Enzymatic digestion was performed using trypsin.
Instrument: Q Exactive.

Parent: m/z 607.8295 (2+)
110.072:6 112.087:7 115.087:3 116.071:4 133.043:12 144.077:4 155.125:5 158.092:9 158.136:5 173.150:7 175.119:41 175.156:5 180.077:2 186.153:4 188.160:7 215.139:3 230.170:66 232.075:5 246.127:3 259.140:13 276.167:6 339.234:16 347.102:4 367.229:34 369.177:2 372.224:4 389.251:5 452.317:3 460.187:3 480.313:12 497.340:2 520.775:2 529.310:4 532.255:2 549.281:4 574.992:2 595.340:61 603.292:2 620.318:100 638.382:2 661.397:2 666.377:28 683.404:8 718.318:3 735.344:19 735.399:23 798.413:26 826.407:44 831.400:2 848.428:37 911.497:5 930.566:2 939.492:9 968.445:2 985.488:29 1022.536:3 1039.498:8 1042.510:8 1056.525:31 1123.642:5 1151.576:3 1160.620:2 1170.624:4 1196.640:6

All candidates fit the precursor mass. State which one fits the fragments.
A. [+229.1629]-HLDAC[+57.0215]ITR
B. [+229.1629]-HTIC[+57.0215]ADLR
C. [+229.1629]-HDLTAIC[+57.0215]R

(A)
b and y ion matches: 14 for A, 4 for B and 6 for C.

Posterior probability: 0.99
Assigned peaks: {"imm(H)": 110.072, "imm(R-NH3)": 112.087, "imm(C(cam))": 133.043, "y1-NH3": 158.092, "y1": 175.119, "internal IT": 215.139, "cleaved tag": 230.170, "internal AC[+57.0215]": 232.075, "y2-NH3": 259.140, "y2": 276.167, "a1": 339.234, "internal DAC[+57.0215]": 347.102, "b1": 367.229, "y3-NH3": 372.224, "y3": 389.251, "a2": 452.317, "internal LDAC[+57.0215]": 460.187, "b2": 480.313, "b7++": 520.775, "y4-NH3": 532.255, "y4": 549.281, "b3": 595.340, "y5-NH3": 603.292, "y5": 620.318, "a4": 638.382, "b4": 666.377, "y6-NH3": 718.318, "y6": 735.344, "a5": 798.413, "b5": 826.407, "y7-NH3": 831.400, "y7": 848.428, "a6": 911.497, "b6": 939.492, "b7-H2O": 1022.536}